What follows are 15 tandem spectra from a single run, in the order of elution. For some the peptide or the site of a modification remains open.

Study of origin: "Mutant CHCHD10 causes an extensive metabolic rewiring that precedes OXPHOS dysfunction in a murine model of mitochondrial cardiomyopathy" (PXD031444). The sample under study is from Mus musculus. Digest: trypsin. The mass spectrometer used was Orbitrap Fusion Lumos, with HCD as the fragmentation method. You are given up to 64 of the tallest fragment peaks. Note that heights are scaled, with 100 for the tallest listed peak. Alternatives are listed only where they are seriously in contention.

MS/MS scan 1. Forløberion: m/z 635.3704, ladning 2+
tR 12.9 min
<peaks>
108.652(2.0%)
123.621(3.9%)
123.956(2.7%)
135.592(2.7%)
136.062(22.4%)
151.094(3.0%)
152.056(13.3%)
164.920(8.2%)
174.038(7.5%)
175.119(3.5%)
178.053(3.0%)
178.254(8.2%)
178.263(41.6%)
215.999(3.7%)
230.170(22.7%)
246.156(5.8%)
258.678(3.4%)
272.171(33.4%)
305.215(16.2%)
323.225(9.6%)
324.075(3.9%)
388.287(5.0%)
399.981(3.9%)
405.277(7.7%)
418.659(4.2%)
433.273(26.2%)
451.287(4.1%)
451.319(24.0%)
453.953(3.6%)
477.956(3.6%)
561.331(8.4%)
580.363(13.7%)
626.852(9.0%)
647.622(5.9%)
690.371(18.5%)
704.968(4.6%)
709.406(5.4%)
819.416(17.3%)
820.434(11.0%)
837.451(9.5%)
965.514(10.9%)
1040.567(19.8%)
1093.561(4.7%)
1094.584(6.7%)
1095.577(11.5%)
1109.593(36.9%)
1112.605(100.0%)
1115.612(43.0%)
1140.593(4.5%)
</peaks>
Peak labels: no ion series assigned
Candidate: unknown
Observed mass: 1268.726 Da

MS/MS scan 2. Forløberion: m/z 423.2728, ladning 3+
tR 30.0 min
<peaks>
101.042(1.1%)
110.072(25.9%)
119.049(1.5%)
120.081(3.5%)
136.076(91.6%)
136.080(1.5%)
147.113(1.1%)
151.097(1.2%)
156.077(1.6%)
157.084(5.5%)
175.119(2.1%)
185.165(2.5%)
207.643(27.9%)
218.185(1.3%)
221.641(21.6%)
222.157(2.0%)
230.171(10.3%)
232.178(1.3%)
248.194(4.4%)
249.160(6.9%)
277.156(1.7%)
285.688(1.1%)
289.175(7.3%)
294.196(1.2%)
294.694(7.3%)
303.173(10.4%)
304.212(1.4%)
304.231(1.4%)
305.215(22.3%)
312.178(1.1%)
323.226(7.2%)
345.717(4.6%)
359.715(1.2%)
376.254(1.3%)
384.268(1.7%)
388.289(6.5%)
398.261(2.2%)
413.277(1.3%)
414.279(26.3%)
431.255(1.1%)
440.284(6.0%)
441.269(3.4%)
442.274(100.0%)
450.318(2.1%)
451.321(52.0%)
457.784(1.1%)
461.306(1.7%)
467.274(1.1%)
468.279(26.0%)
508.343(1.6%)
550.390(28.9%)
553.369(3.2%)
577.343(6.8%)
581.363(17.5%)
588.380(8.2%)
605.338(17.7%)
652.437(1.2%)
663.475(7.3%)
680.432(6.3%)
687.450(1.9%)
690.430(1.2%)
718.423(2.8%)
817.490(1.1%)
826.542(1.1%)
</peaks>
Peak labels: no ion series assigned
Candidate: unassigned
Observed mass: 1266.797 Da

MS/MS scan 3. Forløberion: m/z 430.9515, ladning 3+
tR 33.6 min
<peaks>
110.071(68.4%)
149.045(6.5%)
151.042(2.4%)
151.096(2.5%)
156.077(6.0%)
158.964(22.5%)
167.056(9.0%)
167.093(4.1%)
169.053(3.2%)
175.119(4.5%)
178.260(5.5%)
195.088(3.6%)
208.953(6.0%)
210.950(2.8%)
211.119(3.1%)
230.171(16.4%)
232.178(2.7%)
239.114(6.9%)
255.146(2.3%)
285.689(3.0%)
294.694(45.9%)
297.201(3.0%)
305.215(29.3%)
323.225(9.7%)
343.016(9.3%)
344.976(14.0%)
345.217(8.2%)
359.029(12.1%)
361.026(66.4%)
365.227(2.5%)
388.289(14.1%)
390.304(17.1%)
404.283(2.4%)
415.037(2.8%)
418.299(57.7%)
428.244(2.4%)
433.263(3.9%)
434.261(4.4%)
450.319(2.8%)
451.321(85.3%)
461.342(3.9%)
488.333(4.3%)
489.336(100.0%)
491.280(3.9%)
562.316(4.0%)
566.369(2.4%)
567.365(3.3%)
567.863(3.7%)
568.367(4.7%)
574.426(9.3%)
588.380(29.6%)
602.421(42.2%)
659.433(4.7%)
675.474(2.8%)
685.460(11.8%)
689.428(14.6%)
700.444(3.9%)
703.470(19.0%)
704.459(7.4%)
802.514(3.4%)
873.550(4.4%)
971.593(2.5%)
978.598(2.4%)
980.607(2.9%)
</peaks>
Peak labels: no ion series assigned
Candidate: unassigned
Observed mass: 1289.833 Da

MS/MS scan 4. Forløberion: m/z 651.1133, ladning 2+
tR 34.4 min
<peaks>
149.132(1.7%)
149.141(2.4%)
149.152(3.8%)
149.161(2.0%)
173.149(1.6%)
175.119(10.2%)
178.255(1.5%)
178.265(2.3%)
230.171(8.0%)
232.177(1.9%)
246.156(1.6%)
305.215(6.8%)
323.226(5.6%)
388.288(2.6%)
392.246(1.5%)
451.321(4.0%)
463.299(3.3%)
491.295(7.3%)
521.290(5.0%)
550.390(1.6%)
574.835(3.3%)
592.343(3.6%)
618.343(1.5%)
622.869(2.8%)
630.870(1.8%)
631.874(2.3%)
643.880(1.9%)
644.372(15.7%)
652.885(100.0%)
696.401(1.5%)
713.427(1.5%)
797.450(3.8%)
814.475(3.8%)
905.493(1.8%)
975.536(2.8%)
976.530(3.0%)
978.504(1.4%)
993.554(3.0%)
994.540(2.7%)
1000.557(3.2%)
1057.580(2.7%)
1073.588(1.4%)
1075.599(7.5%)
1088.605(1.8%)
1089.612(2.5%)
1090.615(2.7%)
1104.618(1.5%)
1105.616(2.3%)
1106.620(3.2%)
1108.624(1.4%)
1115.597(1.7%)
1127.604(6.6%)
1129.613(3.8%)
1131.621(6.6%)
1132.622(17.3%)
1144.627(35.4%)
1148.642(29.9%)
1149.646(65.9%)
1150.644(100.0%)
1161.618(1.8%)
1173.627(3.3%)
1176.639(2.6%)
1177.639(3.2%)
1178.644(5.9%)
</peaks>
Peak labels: no ion series assigned
Candidate: no reliable match
Observed mass: 1300.212 Da

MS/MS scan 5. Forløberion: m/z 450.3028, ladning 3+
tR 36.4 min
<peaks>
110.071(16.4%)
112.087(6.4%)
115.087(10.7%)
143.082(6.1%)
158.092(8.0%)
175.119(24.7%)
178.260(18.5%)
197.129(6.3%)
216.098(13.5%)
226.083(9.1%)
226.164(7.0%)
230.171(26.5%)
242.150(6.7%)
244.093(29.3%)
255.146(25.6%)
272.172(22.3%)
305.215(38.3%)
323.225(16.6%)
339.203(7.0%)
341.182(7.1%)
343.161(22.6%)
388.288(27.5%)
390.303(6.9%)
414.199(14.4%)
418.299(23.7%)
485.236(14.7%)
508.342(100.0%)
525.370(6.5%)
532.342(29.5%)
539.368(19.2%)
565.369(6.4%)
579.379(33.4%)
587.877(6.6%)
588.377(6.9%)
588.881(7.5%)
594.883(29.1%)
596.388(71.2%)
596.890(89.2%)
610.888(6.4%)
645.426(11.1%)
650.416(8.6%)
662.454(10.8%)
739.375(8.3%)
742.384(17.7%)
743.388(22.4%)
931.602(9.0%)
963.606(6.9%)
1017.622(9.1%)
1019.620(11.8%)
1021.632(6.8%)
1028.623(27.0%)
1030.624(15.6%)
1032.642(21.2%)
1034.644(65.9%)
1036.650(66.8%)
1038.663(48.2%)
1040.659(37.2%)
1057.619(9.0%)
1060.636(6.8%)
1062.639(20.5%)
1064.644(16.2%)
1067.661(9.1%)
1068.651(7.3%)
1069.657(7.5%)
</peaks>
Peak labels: no ion series assigned
Candidate: not identified
Observed mass: 1347.887 Da

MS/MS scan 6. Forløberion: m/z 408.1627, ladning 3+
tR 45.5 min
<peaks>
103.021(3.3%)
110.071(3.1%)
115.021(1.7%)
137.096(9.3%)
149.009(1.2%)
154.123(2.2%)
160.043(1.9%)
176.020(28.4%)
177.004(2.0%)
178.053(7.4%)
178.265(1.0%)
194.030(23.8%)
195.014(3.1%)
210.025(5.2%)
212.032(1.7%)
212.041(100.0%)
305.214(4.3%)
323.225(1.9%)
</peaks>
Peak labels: no ion series assigned
Candidate: no peptide assigned
Observed mass: 1221.466 Da

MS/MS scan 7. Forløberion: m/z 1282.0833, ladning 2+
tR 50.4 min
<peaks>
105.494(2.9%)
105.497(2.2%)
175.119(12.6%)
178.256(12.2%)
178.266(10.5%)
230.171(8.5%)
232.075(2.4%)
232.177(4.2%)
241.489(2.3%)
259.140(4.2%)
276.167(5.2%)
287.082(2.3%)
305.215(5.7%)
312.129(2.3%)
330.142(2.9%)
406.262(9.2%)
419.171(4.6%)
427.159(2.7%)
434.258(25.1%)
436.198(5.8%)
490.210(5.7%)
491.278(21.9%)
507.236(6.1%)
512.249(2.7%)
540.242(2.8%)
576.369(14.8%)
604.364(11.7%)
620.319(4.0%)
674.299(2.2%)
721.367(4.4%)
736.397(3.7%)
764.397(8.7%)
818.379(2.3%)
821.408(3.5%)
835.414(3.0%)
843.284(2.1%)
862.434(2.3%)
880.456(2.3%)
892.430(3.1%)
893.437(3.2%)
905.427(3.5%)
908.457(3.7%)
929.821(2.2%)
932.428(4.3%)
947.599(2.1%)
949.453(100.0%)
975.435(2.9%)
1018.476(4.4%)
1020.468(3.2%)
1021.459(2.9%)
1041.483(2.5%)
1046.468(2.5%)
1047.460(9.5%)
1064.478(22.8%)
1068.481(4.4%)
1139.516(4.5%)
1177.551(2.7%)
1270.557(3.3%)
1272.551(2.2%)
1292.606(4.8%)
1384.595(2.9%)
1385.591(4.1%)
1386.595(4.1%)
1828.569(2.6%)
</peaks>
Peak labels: no ion series assigned
Candidate: not identified
Observed mass: 2562.152 Da

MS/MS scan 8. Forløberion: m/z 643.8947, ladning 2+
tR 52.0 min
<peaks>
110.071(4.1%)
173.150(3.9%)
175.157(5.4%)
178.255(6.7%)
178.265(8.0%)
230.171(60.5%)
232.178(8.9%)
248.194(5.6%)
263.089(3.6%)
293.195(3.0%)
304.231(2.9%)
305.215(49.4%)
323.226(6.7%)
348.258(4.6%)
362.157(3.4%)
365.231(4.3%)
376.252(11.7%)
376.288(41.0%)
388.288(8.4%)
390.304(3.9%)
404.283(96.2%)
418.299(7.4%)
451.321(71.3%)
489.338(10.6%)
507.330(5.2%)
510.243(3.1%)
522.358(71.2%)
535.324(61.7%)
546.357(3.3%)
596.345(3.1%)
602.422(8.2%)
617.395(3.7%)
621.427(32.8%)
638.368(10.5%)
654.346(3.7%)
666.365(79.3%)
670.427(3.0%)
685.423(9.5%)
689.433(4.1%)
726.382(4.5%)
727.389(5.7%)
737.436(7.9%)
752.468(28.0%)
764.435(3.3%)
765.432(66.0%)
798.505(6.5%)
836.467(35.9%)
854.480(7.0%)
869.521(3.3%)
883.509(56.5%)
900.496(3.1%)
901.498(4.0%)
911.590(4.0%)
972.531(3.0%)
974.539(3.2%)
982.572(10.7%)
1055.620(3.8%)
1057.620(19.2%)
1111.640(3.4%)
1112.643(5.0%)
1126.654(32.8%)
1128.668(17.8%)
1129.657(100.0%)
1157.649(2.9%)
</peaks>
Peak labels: no ion series assigned
Candidate: unidentified
Observed mass: 1285.775 Da

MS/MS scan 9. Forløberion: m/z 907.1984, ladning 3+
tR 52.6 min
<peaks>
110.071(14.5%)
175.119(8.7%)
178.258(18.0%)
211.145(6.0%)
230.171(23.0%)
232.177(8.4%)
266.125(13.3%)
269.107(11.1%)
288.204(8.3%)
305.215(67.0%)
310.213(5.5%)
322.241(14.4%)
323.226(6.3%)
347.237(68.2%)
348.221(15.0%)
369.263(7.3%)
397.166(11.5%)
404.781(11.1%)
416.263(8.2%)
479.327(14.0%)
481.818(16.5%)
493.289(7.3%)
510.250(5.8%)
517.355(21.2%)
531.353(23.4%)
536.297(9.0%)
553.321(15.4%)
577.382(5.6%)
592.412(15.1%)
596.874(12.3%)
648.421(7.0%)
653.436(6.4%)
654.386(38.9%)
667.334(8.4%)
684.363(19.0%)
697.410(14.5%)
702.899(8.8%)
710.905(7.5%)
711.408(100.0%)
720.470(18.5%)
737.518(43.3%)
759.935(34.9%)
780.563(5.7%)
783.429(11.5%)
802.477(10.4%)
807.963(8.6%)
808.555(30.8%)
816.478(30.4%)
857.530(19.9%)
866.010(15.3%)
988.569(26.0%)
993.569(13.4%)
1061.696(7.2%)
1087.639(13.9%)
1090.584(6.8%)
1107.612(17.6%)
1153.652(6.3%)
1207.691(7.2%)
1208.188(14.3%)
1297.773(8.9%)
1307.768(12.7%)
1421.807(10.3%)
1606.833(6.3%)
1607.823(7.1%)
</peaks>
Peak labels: no ion series assigned
Candidate: unidentified
Observed mass: 2718.573 Da

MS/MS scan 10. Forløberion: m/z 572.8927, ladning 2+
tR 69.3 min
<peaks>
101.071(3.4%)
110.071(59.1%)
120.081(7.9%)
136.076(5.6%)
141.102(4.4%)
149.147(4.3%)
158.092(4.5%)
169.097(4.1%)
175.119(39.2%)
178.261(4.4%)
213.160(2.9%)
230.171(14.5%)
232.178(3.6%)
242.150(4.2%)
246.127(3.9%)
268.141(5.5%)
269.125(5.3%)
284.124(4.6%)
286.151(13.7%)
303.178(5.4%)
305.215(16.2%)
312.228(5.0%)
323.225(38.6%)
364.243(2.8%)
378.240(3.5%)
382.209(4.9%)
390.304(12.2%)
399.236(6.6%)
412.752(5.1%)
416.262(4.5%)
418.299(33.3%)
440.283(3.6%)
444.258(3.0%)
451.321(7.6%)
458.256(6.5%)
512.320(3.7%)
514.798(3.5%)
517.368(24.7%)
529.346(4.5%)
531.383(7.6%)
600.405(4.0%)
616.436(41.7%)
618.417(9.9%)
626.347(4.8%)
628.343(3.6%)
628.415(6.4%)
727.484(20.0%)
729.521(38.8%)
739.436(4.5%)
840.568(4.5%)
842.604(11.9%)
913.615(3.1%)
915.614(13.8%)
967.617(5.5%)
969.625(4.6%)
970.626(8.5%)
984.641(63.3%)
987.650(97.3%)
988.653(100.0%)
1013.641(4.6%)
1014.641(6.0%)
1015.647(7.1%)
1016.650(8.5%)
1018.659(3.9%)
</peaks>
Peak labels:
175.12,y1 +R
303.18,y2 +Q
416.26,y3 +L
529.35,y4 +L
628.42,y5 +V
727.48,y6 +V
364.24,y6^2+
418.30,b1 +(tmtpro)-I
517.37,b2 +V
616.44,b3 +V
729.52,b4 +L
842.60,b5 +L
158.09,y1-17
286.15,y2-17
399.24,y3-17
512.32,y4-17
390.30,a1
312.23,int(VVL)
101.07,Q immonium
305.22,intact tag
Candidate: (tmtpro)-IVVLLQR 0.90
Observed mass: 1143.771 Da
Order not shown by the fragments: none

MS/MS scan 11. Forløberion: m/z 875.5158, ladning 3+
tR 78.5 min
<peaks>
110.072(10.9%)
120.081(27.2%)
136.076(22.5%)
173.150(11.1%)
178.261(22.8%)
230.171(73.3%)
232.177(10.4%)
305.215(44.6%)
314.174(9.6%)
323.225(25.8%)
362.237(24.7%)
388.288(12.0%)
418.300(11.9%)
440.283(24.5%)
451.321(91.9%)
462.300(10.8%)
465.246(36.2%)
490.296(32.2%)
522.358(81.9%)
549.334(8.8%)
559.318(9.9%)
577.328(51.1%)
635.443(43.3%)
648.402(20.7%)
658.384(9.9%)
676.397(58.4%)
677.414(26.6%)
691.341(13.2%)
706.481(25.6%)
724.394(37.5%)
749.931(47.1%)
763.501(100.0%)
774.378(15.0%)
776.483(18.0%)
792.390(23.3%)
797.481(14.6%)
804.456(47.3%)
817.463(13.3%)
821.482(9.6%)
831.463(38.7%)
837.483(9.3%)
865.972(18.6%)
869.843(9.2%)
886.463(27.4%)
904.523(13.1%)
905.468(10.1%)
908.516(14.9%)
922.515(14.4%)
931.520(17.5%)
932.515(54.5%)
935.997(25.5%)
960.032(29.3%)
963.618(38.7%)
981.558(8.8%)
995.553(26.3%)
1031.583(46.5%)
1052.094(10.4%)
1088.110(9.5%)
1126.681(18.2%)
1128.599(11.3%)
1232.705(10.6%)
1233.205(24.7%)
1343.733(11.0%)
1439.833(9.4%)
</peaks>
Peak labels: no ion series assigned
Candidate: unassigned
Observed mass: 2623.526 Da

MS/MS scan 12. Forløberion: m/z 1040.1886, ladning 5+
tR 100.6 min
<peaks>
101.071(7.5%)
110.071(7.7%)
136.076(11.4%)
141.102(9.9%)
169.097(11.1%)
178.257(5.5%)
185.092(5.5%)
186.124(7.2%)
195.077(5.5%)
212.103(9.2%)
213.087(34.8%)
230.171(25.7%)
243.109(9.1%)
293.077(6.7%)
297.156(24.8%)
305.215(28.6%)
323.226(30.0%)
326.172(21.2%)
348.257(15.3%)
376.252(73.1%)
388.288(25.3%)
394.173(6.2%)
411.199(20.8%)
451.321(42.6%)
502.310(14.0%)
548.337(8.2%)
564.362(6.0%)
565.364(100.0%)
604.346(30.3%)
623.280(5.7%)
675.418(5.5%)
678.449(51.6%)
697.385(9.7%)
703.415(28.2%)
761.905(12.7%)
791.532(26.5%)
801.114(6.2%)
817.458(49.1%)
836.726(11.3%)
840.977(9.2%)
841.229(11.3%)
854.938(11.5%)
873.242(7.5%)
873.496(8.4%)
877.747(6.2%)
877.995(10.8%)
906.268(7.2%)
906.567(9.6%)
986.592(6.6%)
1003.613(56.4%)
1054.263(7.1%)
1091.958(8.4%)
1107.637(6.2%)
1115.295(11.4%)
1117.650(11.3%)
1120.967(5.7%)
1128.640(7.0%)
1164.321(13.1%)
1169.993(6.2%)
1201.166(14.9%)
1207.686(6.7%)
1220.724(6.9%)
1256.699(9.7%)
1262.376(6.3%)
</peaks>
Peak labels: no ion series assigned
Candidate: no peptide assigned
Observed mass: 5195.907 Da

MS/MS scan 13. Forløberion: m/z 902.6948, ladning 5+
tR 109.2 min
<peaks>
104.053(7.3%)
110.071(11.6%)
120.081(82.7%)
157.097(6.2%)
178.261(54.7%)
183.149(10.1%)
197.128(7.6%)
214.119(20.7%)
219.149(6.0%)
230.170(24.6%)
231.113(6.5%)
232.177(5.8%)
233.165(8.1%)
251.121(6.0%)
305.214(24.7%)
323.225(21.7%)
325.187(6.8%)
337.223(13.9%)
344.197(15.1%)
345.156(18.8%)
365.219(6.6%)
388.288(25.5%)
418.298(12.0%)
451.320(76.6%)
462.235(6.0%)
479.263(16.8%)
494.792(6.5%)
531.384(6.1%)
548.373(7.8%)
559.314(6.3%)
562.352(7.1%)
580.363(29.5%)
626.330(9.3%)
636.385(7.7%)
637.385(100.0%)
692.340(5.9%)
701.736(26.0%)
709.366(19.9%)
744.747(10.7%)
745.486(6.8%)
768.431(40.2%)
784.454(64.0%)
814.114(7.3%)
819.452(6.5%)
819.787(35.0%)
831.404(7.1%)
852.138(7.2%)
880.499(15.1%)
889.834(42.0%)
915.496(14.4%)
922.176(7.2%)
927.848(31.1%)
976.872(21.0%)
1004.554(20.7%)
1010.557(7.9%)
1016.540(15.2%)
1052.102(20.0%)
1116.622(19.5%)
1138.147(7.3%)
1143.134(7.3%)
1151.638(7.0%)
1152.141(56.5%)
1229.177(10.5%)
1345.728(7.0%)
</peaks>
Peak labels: no ion series assigned
Candidate: no reliable match
Observed mass: 4508.438 Da

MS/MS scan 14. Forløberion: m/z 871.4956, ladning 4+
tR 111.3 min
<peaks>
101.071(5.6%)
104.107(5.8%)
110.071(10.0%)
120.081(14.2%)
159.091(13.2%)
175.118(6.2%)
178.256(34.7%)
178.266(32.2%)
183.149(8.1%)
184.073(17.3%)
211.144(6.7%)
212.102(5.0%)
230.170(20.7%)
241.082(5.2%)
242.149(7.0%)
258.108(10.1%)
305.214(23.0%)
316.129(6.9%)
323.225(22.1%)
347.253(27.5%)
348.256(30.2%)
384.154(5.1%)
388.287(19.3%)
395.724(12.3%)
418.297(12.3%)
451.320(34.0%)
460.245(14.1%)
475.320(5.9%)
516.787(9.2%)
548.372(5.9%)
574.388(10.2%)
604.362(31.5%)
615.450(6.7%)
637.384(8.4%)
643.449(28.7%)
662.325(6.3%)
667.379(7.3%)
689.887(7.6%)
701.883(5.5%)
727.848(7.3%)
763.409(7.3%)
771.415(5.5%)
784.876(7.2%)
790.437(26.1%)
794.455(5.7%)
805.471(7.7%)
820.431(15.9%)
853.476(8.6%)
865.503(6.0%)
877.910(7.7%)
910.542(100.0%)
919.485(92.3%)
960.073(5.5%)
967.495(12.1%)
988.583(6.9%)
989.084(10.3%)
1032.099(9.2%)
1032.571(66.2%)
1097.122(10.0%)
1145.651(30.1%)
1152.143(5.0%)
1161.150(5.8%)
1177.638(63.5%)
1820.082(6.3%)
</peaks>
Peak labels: no ion series assigned
Candidate: no reliable match
Observed mass: 3481.953 Da

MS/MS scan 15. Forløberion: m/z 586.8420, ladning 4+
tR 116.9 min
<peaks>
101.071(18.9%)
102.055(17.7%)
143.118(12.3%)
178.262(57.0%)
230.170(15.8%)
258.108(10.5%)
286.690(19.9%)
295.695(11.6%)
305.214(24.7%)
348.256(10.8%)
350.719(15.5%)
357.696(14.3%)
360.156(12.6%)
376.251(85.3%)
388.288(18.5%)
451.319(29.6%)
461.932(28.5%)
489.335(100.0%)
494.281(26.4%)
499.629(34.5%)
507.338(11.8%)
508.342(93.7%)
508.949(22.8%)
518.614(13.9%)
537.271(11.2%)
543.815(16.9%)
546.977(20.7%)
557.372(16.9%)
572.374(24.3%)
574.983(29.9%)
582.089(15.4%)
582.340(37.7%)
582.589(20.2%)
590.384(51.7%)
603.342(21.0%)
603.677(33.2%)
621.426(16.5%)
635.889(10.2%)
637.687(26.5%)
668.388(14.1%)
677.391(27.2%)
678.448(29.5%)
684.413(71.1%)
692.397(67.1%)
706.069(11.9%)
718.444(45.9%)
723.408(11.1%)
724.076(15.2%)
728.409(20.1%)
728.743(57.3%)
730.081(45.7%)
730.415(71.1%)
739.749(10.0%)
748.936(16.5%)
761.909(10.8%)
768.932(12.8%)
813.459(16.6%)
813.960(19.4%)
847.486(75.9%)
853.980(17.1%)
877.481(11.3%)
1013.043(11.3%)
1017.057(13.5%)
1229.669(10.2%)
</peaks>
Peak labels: no ion series assigned
Candidate: no peptide assigned
Observed mass: 2343.339 Da